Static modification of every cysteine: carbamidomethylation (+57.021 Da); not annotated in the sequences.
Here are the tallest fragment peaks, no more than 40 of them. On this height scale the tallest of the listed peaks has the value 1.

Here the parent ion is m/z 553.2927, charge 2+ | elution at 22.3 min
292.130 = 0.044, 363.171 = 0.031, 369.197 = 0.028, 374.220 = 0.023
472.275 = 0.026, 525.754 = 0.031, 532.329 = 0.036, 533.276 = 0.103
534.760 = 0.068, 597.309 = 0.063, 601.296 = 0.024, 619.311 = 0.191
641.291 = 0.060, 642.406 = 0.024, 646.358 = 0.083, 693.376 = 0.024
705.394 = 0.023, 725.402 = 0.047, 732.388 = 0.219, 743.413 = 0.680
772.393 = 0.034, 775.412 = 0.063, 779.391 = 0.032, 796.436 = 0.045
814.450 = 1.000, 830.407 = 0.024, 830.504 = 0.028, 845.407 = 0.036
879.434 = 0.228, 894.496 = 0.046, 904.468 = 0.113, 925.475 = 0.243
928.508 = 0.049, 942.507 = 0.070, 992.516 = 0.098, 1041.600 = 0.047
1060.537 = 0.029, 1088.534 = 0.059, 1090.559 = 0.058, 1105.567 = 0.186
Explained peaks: y4 (533.276) | y5 (646.358) | y6 (743.413) | y7 (814.450) | y8 (942.507) | b2 (292.130) | b3 (363.171) | y8-17 (925.475) | precursor (1105.567) | int. PLWAQ(deam) (597.309)
Peptide candidates:
- YQAPLWAQ(deam)K (strong, 95%)
Formula: C53H76N12O14
Calculated monoisotopic mass: 1104.5604 Da
Error: +9.4 ppm
Backbone bonds with an ion: 5 of 8
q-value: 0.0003
Precursor neutral mass: 1104.571 Da
Residues whose order the peaks leave open: W6-K9

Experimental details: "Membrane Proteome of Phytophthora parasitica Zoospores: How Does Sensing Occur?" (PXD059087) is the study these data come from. Organism(s): Phytophthora nicotianae. Sample conditions: material: zoospore flagella membrane fraction; time: zoospore stage; medium: V8 liquid medium, then 2% water agar for 7 days, zoospores released in water; extract: membrane-enriched (Mem-PER), SDS-PAGE gel band in-gel tryptic digest. For digestion, trypsin was used. Recorded on timsTOF Pro.